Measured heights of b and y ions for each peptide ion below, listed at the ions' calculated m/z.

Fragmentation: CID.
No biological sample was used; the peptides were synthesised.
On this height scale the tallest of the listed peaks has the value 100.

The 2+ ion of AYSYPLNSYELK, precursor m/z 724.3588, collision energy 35
- 235.108 5 <b2>
- 260.197 2 <y2>
- 322.140 7 <b3>
- 389.239 1 <y3>
- 482.261 19 <y8(2+)>
- 485.203 3 <b4>
- 552.303 2 <y4>
- 563.793 14 <y9(2+)>
- 607.309 8 <y10(2+)>
- 639.335 4 <y5>
- 688.840 3 <y11(2+)>
- 695.340 2 <b6>
- 753.378 5 <y6>
- 866.462 4 <y7>
- 963.515 100 <y8>
- 1126.578 9 <y9>
- 1188.521 1 <b10>
- 1213.610 21 <y10>

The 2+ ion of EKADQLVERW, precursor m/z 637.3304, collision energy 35
- 205.097 5 <y1>
- 258.145 5 <b2>
- 329.182 15 <b3>
- 361.198 50 <y2>
- 444.209 30 <b4>
- 490.241 85 <y3>
- 535.285 80 <b9(2+)>
- 572.267 5 <b5>
- 572.809 55 <y9(2+)>
- 589.309 90 <y4>
- 685.352 5 <b6>
- 702.393 65 <y5>
- 784.420 15 <b7>
- 830.452 80 <y6>
- 913.463 10 <b8>
- 945.479 50 <y7>
- 1016.516 100 <y8>
- 1069.564 10 <b9>

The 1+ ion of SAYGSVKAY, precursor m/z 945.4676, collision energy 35
- 379.161 2 <b4>
- 381.213 14 <y3>
- 466.193 3 <b5>
- 480.282 3 <y4>
- 565.262 13 <b6>
- 567.314 1 <y5>
- 624.335 6 <y6>
- 693.357 10 <b7>
- 764.394 100 <b8>
- 787.398 12 <y7>

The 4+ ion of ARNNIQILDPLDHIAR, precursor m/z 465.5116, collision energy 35
- 285.161 21 <b5(2+)>
- 342.188 2 <b3>
- 349.191 26 <b6(2+)>
- 350.529 5 <y9(3+)>
- 388.224 13 <y10(3+)>
- 405.733 22 <b7(2+)>
- 411.235 31 <y7(2+)>
- 430.910 15 <y11(3+)>
- 456.231 19 <b4>
- 496.299 2 <y4>
- 519.788 7 <b9(2+)>
- 525.291 37 <y9(2+)>
- 569.315 10 <b5>
- 581.833 55 <y10(2+)>
- 611.326 2 <y5>
- 645.862 100 <y11(2+)>
- 697.374 7 <b6>
- 810.458 2 <b7>
- 821.463 1 <y7>

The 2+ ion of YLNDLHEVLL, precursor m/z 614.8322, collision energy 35
- 245.186 30 <y2>
- 277.155 9 <b2>
- 391.198 4 <b3>
- 443.209 2 <b7(2+)>
- 473.297 2 <y4>
- 476.759 1 <y8(2+)>
- 492.743 36 <b8(2+)>
- 506.225 5 <b4>
- 533.301 1 <y9(2+)>
- 549.285 91 <b9(2+)>
- 723.440 5 <y6>
- 756.367 6 <b6>
- 838.467 5 <y7>
- 885.410 4 <b7>
- 952.510 31 <y8>
- 984.479 100 <b8>
- 1097.563 39 <b9>

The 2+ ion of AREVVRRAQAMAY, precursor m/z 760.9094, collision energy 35
- 228.146 6 <b2>
- 253.118 3 <y2>
- 357.188 8 <b3>
- 384.159 3 <y3>
- 405.700 3 <y7(2+)>
- 434.267 11 <b7(2+)>
- 456.257 5 <b4>
- 469.786 3 <b8(2+)>
- 533.815 6 <b9(2+)>
- 555.325 9 <b5>
- 569.334 6 <b10(2+)>
- 583.254 14 <y5>
- 634.854 24 <b11(2+)>
- 647.340 36 <y11(2+)>
- 654.292 6 <y6>
- 670.372 100 <b12(2+)>
- 711.426 15 <b6>
- 725.391 8 <y12(2+)>
- 810.393 35 <y7>
- 867.527 6 <b7>
- 966.494 5 <y8>
- 1065.562 3 <y9>
- 1164.631 15 <y10>
- 1293.673 9 <y11>

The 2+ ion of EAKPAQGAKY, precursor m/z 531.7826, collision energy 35
- 182.081 4 <y1>
- 201.087 1 <b2>
- 310.176 10 <y2>
- 329.182 3 <b3>
- 341.680 2 <b7(2+)>
- 367.695 2 <y7(2+)>
- 377.198 2 <b8(2+)>
- 381.213 2 <y3>
- 426.235 3 <b4>
- 431.743 11 <y8(2+)>
- 438.235 9 <y4>
- 441.246 4 <b9(2+)>
- 467.261 18 <y9(2+)>
- 497.272 5 <b5>
- 566.293 2 <y5>
- 625.330 8 <b6>
- 637.330 3 <y6>
- 682.352 4 <b7>
- 734.383 100 <y7>
- 753.389 20 <b8>
- 862.478 3 <y8>
- 881.484 16 <b9>
- 933.515 1 <y9>

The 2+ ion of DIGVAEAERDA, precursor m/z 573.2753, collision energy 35
- 205.082 3 <y2>
- 229.118 15 <b2>
- 286.140 22 <b3>
- 361.183 12 <y3>
- 381.175 1 <y7(2+)>
- 385.208 34 <b4>
- 430.709 7 <y8(2+)>
- 456.245 19 <b5>
- 459.220 14 <y9(2+)>
- 471.238 9 <b9(2+)>
- 490.226 18 <y4>
- 515.762 4 <y10(2+)>
- 528.751 44 <b10(2+)>
- 561.263 18 <y5>
- 585.288 10 <b6>
- 656.325 11 <b7>
- 690.305 32 <y6>
- 761.342 100 <y7>
- 785.368 11 <b8>
- 860.411 5 <y8>
- 917.432 42 <y9>
- 941.469 18 <b9>